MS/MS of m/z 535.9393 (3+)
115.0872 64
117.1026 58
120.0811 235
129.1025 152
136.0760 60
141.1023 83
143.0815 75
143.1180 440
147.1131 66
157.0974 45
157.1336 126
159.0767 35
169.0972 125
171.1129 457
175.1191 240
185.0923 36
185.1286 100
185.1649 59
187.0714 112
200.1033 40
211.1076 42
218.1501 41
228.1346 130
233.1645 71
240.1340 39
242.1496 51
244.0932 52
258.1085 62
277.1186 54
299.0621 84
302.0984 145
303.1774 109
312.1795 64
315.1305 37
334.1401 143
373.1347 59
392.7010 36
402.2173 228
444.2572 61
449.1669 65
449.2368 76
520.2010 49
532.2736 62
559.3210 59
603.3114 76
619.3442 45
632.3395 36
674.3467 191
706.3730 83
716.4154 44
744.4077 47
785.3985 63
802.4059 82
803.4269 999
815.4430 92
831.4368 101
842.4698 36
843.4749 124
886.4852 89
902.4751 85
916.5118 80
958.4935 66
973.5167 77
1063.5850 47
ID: VAADGEFIPSAVHHR 90%
Elemental formula: C71H108N22O21
Monoisotopic mass: 1604.8059 Da
Bond coverage: 10 of 14
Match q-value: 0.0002
Protein match: Adenylate cyclase (MXAN_3956, Q1D5D7)
Organism: Myxococcus xanthus
Residues the ladder does not order: V1-A2, D4-E6, A11-V12
Marked peaks:
y1: 175.12
y2: 312.18
y3: 449.24
y5: 619.34
y6: 706.37
y7: 803.43
y7^2: 402.22
y8: 916.51
y9: 1063.59
b2: 171.11
b3: 242.15
a2: 143.12
int AA-CO: 115.09
int AA: 143.08
int PS-CO: 157.10
int SA: 159.08
int PS: 185.09
int AD: 187.07
int ADG: 244.09
int AAD: 258.11
int EF: 277.12
int DGE: 302.10
int AADG: 315.13
int GEF: 334.14
int ADGE: 373.13
int DGEF: 449.17
immonium F: 120.08

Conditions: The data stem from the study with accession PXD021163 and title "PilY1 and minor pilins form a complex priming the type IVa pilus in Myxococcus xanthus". Sample organism: Myxococcus xanthus DK 1622. Sample conditions: strain: DK1622 derivative. The protein sample was treated with trypsin for digestion. Acquired on Q Exactive.